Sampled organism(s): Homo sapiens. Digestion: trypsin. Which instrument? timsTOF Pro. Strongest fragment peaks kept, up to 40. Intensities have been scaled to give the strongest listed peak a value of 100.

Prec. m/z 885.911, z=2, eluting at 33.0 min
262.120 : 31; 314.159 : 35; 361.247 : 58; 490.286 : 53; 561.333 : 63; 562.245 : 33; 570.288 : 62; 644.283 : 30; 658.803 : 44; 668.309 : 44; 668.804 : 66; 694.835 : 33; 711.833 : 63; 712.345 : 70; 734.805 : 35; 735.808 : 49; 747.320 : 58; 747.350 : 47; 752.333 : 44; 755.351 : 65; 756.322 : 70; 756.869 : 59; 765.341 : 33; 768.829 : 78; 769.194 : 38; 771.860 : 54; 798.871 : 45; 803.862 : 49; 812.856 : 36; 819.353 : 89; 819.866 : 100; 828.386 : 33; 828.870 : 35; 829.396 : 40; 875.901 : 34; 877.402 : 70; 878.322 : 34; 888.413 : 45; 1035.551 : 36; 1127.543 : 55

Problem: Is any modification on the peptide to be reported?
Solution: No, nothing to report.

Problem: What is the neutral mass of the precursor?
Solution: The calculation (m/z − 1.00728) × 2 returns 1769.807 Da.

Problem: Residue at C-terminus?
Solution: Lysine, K.

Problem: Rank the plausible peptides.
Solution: NFSHGTHEYHAETIK (99%)

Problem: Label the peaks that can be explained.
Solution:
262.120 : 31 [b2]; 314.159 : 35 [n/a]; 361.247 : 58 [y3]; 490.286 : 53 [y4]; 561.333 : 63 [y5]; 562.245 : 33 [n/a]; 570.288 : 62 [n/a]; 644.283 : 30 [b6]; 658.803 : 44 [n/a]; 668.309 : 44 [n/a]; 668.804 : 66 [n/a]; 694.835 : 33 [n/a]; 711.833 : 63 [y12 2+]; 712.345 : 70 [n/a]; 734.805 : 35 [n/a]; 735.808 : 49 [n/a]; 747.320 : 58 [b13-H2O 2+]; 747.350 : 47 [n/a]; 752.333 : 44 [n/a]; 755.351 : 65 [y13 2+]; 756.322 : 70 [b13 2+]; 756.869 : 59 [n/a]; 765.341 : 33 [n/a]; 768.829 : 78 [n/a]; 769.194 : 38 [n/a]; 771.860 : 54 [n/a]; 798.871 : 45 [n/a]; 803.862 : 49 [b14-H2O 2+]; 812.856 : 36 [b14 2+]; 819.353 : 89 [n/a]; 819.866 : 100 [n/a]; 828.386 : 33 [n/a]; 828.870 : 35 [n/a]; 829.396 : 40 [n/a]; 875.901 : 34 [n/a]; 877.402 : 70 [precursor-NH3 2+]; 878.322 : 34 [n/a]; 888.413 : 45 [n/a]; 1035.551 : 36 [n/a]; 1127.543 : 55 [y9]